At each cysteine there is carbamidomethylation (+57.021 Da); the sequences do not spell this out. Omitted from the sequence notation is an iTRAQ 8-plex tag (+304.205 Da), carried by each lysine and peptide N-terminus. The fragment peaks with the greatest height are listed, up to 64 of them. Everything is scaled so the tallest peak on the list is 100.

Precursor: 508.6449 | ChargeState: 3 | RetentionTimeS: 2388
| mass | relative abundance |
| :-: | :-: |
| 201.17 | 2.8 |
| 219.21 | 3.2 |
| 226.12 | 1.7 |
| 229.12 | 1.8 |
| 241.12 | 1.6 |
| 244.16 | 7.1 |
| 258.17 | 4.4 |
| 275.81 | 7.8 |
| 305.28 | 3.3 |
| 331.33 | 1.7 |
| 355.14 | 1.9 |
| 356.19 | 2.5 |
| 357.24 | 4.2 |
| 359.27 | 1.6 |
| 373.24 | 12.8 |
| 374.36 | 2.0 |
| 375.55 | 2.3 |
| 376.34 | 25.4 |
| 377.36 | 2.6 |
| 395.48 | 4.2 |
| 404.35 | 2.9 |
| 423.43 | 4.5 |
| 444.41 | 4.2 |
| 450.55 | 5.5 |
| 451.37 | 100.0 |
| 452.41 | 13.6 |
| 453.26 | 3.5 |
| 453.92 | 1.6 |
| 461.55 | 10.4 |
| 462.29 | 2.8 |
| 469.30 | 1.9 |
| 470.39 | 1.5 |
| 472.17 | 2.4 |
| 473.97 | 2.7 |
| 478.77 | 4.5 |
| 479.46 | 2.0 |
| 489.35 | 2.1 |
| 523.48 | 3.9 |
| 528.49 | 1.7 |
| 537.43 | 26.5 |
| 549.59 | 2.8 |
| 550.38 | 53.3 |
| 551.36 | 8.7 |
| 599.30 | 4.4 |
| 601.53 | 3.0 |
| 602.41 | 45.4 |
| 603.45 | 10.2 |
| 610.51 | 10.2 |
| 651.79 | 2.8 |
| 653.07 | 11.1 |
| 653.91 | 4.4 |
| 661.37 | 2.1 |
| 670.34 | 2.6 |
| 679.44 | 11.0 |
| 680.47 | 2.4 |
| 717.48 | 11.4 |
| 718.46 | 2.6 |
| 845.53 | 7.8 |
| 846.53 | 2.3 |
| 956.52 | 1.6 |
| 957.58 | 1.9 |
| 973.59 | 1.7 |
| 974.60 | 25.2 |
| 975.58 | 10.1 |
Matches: {"ALIDQEVK": "confident, 99%"}
Formula: C54[13C]14H118N16[15N]2O20; Calculated mass: 1522.9180 Da; Bond coverage: 7 of 7; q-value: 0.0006; From protein: Acyl-protein thioesterase 1 (Lypla1, P70470); Precursor neutral mass: 1522.913 Da; Order taken from the database: none
Matched peaks: y1 (451.37); y2 (550.38); b3 (602.41); b7++ (537.43); b1 (376.34); b6 (974.60); y1 13C (452.41); b4 (717.48); y3 (679.44); y5++ or a2 (461.55); b3 13C (603.45); b6 13C (975.58); y2 13C (551.36); y2++ (275.81); b5 (845.53); b6-H2O++ (478.77); b5++ (423.43); y4++ (404.35); b4 13C (718.46); b1 13C (377.36); y3 13C (680.47); b5 13C (846.53); b2 (489.35)

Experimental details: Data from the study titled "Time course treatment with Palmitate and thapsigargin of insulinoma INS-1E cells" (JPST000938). This sample is of Rattus rattus origin. The sample: material: INS-1E insulinoma cells; strain: INS-1E. enzyme=trypsin. MS/MS on LTQ Orbitrap Velos, fragmentation by CID. Fragment tolerance: 0.5 m/z.